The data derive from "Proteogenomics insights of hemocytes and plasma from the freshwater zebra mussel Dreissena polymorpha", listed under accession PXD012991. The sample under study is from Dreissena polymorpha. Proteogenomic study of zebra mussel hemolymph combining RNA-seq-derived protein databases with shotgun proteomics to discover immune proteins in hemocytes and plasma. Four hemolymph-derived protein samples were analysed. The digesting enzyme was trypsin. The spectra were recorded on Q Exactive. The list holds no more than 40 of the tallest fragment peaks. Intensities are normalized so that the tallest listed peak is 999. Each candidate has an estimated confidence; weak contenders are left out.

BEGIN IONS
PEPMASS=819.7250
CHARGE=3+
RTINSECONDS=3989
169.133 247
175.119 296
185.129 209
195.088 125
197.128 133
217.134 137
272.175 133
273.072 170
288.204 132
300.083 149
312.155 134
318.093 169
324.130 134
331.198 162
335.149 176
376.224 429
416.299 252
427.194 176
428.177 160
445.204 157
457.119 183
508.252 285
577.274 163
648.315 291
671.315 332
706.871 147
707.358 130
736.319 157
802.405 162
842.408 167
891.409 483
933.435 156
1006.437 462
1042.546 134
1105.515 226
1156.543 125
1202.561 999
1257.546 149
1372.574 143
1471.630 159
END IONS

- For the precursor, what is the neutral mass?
  Result 2456.153 Da; calc: (m/z − 1.00728) × 3.

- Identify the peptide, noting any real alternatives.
  GHELAYK(carb)QADVPVDGWALEC(cam)R
Confidence in the match: 0.90
Other contenders: none

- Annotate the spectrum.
  internal-VP-CO 169.133
y1 175.119
internal-LA 185.129
b2 195.088
internal-VP 197.128
internal-DVP 312.155
b3 324.130
y2 335.149
b5 508.252
y4 577.274
y5 648.315
b6 671.315
b7 842.408
y7 891.409
y8 1006.437
y9 1105.515
b10 1156.543
y10 1202.561

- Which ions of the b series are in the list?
  b2, b3, b5, b6, b7 and b10.

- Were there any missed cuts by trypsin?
  None were missed.